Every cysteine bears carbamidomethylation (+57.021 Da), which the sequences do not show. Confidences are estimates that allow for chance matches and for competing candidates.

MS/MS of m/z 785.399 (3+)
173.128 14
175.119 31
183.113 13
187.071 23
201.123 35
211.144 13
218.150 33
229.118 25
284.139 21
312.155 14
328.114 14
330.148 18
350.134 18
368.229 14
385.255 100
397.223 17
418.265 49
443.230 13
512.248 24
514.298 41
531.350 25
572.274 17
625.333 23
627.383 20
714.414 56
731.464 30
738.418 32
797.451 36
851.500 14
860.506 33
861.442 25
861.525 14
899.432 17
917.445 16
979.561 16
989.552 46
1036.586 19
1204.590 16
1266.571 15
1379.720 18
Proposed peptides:
  MPTMIETLYGEVEESILSIAK 90%
Formula: C104H172N22O35S2 | Monoisotopic mass: 2353.1797 Da | Bonds covered: 9 of 20 | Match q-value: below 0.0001 | Protein's organism: Aliivibrio salmonicida | Residues whose order the peaks leave open: M1-T3, M4-L8, Y9-E11, S15-I16, S18-I19, A20-K21
Peak labels: y2-NH3+ 201.123 | y2+ 218.150 | b3+ 330.148 | int YGE 350.134 | y4+ 418.265 | int PTMI 443.230 | y5+ 531.350 | int PTMIE 572.274 | y7+ 731.464 | y8+ 860.506 | b8-H2O+ 899.432 | b8+ 917.445 | y9+ 989.552 | b11+ 1266.571

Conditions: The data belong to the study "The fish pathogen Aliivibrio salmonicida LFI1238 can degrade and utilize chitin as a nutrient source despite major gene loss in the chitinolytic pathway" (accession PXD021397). In terms of species, the sample is from Aliivibrio salmonicida LFI1238. Conditions of this sample: strain: LFI1238; medium: minimal medium with 1% beta-chitin as sole carbon source; time: mid-exponential phase. The peptides come from proteins digested with trypsin. How were the spectra acquired? On Q Exactive, using HCD.